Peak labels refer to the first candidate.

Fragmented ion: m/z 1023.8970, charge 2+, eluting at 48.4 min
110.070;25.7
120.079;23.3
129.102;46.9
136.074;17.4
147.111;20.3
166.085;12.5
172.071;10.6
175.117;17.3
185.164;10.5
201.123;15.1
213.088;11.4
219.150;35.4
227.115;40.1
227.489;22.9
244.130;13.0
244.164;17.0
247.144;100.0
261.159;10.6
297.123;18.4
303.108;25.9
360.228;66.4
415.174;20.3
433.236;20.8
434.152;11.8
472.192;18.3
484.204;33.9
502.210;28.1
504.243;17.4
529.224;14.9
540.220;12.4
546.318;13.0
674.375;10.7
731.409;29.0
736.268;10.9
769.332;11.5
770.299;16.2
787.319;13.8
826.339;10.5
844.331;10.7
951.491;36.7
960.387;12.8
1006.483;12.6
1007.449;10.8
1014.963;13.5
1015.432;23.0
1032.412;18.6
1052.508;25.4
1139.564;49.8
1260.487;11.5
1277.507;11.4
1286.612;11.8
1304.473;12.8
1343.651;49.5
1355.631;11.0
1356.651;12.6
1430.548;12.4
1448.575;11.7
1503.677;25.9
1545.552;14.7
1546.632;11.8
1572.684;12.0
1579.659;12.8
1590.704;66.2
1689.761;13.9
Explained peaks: 166.085: y1, 297.123: y2, 770.299: y9, 1260.487: y15, 1545.552: y18, 502.210: b4, 787.319: b7, 1032.412: b10, 1277.507: b13, 1448.575: b16, 484.204: b4-H2O, 769.332: b7-H2O, 826.339: b8-H2O, 1430.548: b16-H2O, 120.079: Imm-F
Peptide: EEKDPGMGGMGGMGGGMGGGMF
Estimated probability: 0.90
Taxon: Bos taurus; Observed mass: 2045.779 Da; Residues the ladder does not order: E1-D4, P5-M7, G8-M10, G11-M13, M17-G20

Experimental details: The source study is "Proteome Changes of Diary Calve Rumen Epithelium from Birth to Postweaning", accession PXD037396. This sample is of Bos taurus origin. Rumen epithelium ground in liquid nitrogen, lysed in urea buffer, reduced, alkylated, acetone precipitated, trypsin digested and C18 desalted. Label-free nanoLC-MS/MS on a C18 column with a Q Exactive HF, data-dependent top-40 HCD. Experimental condition: strain: Holstein; material: rumen epithelium. Protein cleavage by trypsin. Setup: Q Exactive HF, HCD.